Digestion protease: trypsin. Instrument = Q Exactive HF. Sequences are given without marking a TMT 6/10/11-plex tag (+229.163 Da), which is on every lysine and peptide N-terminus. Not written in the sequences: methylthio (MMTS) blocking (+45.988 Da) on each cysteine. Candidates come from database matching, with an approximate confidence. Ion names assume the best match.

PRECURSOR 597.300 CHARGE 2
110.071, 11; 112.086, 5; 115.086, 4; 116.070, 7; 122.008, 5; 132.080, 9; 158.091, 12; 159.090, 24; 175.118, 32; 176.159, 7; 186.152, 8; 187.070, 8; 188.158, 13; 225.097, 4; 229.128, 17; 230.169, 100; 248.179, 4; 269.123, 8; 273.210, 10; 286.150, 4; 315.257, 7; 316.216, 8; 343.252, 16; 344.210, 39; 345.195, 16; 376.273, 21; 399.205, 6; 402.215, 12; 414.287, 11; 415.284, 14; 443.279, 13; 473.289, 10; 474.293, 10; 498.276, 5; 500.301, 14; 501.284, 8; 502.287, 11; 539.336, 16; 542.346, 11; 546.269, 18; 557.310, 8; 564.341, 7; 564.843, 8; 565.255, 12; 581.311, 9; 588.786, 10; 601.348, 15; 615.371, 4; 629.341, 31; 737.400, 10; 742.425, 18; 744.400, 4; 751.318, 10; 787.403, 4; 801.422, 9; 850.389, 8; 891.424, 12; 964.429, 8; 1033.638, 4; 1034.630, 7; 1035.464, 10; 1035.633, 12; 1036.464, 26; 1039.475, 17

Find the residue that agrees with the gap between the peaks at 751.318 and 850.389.
Gap of 99.071 observed, consistent with residue mass 99.068 for valine (V).

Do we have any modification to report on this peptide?
No, there is none to report.

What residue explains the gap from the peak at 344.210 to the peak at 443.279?
The match is valine (V): gap 99.069, residue mass 99.068.

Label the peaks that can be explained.
175.118 [y1+ +R], 565.255 [y4+ +LCQ], 751.318 [y6+ +GE], 850.389 [y7+ +V], 344.210 [b1+ +N], 443.279 [b2+ +V], 500.301 [b3+ +G], 629.341 [b4+ +E], 742.425 [b5+ +L], 891.424 [b6+ +C], 158.091 [y1-NH3+], 286.150 [y2-NH3+], 316.216 [a1+], 415.284 [a2+], 601.348 [a4+], 588.786 [prec-NH3++], 112.086 [immonium R-NH3], 230.169 [cleaved tag]

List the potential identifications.
NVGELCQR
Posterior probability: 0.99
Other possibilities: none

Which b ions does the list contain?
b1, b2, b3, b4, b5 and b6.

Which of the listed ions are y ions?
y1, y4, y6 and y7.